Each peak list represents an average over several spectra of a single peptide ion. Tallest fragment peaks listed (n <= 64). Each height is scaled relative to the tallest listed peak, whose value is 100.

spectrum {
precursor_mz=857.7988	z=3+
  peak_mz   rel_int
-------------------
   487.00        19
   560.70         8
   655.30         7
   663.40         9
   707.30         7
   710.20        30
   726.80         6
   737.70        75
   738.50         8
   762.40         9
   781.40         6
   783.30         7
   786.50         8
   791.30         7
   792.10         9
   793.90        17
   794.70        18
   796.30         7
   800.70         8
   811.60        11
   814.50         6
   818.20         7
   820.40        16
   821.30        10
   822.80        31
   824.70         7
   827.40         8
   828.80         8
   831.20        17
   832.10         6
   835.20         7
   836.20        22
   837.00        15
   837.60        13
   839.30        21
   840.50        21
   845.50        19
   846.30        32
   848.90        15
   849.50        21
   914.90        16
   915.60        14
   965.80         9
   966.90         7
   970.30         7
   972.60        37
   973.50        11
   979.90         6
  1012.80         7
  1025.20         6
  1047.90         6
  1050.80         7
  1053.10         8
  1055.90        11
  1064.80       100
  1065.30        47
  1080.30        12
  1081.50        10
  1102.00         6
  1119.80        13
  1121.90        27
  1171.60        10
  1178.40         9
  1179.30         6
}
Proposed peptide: ESLNPTTIEIPEKFPLVNVQFR (confidence 0.99)
Modifications: none
Molecular formula: C118H187N29O35
Theoretical neutral mass: 2570.3744 Da
Source protein: Ribosome assembly protein 4 (rsa4, O74855)
Protein positions: 15-36
Species: Schizosaccharomyces pombe
Residues the ladder does not order: E1-S2, P5-T6, I8-E9, P11-K13, N18-R22
Peak assignments: [(487.00, "y8++"), (663.40, "y5"), (710.20, "y18+++"), (726.80, "b13++"), (737.70, "y12++"), (762.40, "y6"), (793.90, "y13++"), (800.70, "b14++"), (848.90, "b15++"), (914.90, "y15++"), (965.80, "y16++"), (972.60, "y8"), (973.50, "y8 13C"), (1064.80, "y18++"), (1119.80, "y9"), (1121.90, "y19++"), (1178.40, "y20++")]

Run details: Organism: Schizosaccharomyces pombe. Ion dissociation was performed by CID. Fragments were measured at unit resolution, so match them within 0.5 m/z.